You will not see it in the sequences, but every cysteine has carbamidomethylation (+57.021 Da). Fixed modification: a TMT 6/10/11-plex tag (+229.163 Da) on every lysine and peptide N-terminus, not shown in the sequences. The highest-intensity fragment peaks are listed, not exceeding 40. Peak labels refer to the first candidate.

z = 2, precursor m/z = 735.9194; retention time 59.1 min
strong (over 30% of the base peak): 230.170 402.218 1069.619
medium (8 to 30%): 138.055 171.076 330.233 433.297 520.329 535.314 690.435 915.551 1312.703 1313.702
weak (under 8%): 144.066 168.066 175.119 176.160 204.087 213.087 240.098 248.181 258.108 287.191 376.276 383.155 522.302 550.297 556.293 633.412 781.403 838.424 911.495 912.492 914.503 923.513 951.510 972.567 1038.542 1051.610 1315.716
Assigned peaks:
376.28  y1
433.30  y2
520.33  y3
633.41  y4
690.44  y5
915.55  y7
972.57  y8
1069.62  y9
535.31  y9²⁺
287.19  b1
402.22  b2
556.29  b4
781.40  b6
838.42  b7
951.51  b8
1038.54  b9
1051.61  y9-H2O
923.51  a8
213.09  int DP
550.30  int PGPQGI
230.17  intact tag
Call: GDPGPQGISGK (0.99)
Calculated mass: 1469.8244 Da; Mass error: -0.1 ppm; Bonds covered: 9 of 10; Protein: Collagen alpha-1(XI) chain (Col11a1, Q61245); Protein's organism: Mus musculus; Residues whose order the peaks leave open: P5-Q6

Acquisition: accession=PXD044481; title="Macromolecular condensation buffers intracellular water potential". Organism: Mus musculus. Experimental condition: material: primary lung fibroblasts; tmt channels: control, hypoosmotic, hyperosmotic, low temperature, high temperature (duplicates) mixed in one run. Digest: trypsin. How were the spectra acquired? On Q Exactive, using HCD.